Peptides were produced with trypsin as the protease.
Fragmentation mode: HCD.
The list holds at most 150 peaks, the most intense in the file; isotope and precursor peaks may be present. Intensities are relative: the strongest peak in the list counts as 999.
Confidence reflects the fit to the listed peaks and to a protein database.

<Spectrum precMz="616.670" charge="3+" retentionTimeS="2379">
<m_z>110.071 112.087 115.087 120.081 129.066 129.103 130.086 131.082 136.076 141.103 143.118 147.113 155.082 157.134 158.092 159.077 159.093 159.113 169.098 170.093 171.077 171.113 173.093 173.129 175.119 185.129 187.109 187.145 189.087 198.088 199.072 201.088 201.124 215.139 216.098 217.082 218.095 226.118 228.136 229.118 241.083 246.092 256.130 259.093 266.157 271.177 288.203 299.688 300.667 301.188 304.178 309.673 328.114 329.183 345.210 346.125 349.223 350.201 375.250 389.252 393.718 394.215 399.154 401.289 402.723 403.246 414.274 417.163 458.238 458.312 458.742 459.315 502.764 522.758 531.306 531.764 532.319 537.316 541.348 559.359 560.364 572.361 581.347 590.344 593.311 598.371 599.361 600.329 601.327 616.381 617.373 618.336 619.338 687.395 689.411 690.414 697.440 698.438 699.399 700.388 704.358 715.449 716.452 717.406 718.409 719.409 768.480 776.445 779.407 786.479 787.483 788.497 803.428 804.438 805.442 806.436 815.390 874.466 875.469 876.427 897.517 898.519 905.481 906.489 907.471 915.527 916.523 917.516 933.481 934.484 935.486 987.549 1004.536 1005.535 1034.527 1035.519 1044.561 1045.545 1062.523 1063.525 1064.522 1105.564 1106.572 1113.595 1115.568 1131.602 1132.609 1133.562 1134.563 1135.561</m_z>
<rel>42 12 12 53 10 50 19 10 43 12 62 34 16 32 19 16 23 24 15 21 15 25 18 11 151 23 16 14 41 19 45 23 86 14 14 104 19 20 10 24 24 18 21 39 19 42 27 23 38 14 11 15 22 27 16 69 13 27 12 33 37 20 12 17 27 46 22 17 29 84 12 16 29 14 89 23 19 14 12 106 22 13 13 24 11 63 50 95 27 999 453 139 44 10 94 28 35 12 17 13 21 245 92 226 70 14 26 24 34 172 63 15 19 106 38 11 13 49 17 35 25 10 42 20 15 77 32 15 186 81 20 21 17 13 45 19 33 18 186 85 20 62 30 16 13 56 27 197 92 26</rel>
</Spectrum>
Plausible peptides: {"RFVQSVSEEAVGTGLIR": "99%"}
Chemical formula: C80H134N24O26
Theoretical neutral mass: 1846.9901 Da
Matched intensity: 63%
Backbone bonds with an ion: 14 of 16
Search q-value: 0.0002
Neutral mass: 1846.988 Da
Fragment ions: y7 = 715.449; b6 = 717.406; b10 = 1133.562; b8 = 933.481; b9 = 1062.523; y8 = 786.479; y1 = 175.119; b5 = 618.336; b7 = 804.438; y5 = 559.359; int(SE) = 217.082; b5-H2O = 600.329; a6 = 689.411; b10 M+1 = 1134.563; y7 M+1 = 716.452; b4 = 531.306; b9 M+1 = 1063.525; y4 = 458.312; b8 M+1 = 934.484; y9 = 915.527; b6 M+1 = 718.409; int(SEE) = 346.125; y6-H2O = 598.371; y8 M+1 = 787.483; int(AV-CO) = 143.118; a10 = 1105.564; y11 = 1131.602; immonium F = 120.081; b3 = 403.246; int(SE-H2O) = 199.072; a9 = 1034.527; b5 M+1 = 619.338; a8 = 905.481; y2-NH3 = 271.177; int(SE-CO) = 189.087; int(EE) = 259.093; b7 M+1 = 805.442; b5-H2O++ = 300.667; b7-H2O++ = 393.718; y7-H2O = 697.440; y9 M+1 = 916.523; a10 M+1 = 1106.572; b8-H2O++ = 458.238; a6 M+1 = 690.414; b7++ = 402.723; b5-H2O M+1 = 601.327; y11 M+1 = 1132.609; int(AVGT) = 329.183; y2 = 288.203; b6-H2O++ = 350.201; b10 M+2 = 1135.561; y8-H2O = 768.480; y9-H2O = 897.517; int(AV) = 171.113; int(SV-CO) = 159.113; a5 = 590.344; a7 = 776.445; int(EE-H2O) = 241.083; int(EA) = 201.088; b9++ = 531.764; y6-H2O++ = 299.688; y5 M+1 = 560.364; int(SEE-H2O) = 328.114; b8 M+2 = 935.486; b9 M+2 = 1064.522; a8 M+1 = 906.489; int(QS-H2O) = 198.088; y1-NH3 = 158.092; b4++ = 266.157; int(EA-CO) = 173.093; int(SEEA) = 417.163; b6-H2O = 699.399; y3 = 401.289; y4 M+1 = 459.315; int(SV) = 187.109; int(GT) = 159.077; y11-H2O = 1113.595; b5++ = 309.673; int(SV-H2O) = 169.098; int(QS) = 216.098; b6 M+2 = 719.409; b9-H2O++ = 522.758; y7-H2O++ = 349.223; b8-H2O++ M+1 = 458.742; a3 = 375.250; immonium R-NH3 = 112.087; y5-H2O = 541.348; y7-H2O M+1 = 698.438; b2 = 304.178; y9-H2O M+1 = 898.519; int(GT-CO) = 131.082; int(VQ) = 228.136